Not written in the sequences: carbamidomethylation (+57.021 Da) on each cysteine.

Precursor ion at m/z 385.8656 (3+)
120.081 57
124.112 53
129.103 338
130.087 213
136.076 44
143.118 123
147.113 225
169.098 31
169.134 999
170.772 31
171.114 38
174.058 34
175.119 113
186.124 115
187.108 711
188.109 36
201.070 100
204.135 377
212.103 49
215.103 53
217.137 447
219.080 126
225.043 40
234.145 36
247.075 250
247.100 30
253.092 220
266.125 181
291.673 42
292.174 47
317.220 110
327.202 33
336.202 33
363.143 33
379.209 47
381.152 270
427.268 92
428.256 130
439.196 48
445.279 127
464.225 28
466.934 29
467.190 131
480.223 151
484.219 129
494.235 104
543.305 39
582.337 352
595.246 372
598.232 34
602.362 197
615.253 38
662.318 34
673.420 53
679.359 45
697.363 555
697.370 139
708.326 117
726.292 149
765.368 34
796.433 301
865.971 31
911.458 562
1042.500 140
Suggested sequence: LMDVDHQIGK 0.99
Monoisotopic mass: 1154.5754 Da
Share of listed intensity explained: 67%
Protein match: T-complex protein 1 subunit epsilon (LOC113504153, A0A7E5WP28)
Protein positions: 81-90
Order not fixed by the main ion series: none
Identified fragments:
ion	m/z
y1 +K	147.113
y2 +G	204.135
y3 +I	317.220
y4 +Q	445.279
y5 +H	582.337
y5++	291.673
y6 +D	697.363
y7 +V	796.433
y8 +D	911.458
y9 +M	1042.500
y1-H2O	129.103
y1-NH3	130.087
y2-H2O	186.124
y2-NH3	187.108
y4-H2O	427.268
y4-NH3	428.256
y6-H2O	679.359
a2	217.137
internal-IG-CO	143.118
internal-IG	171.114
internal-DV	215.103
internal-MD-CO	219.080
internal-MD	247.075
internal-DH	253.092
internal-HQ	266.125
internal-HQI	379.209
internal-DHQ	381.152
internal-DVDH	467.190
internal-VDHQ	480.223
internal-DHQI	494.235
y2-NH3 isotope	188.109

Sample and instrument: Species listed for the study: Spodoptera frugiperda and Trichoplusia ni. Sample conditions: strain: High Five; material: cells; extract: tryptic peptides, high pH reversed-phase prefractionated; method: MaxQuant Andromeda peak list, HCD FTMS. The digestion used trypsin. Charge deconvolution was applied to those fragments whose charge was readable.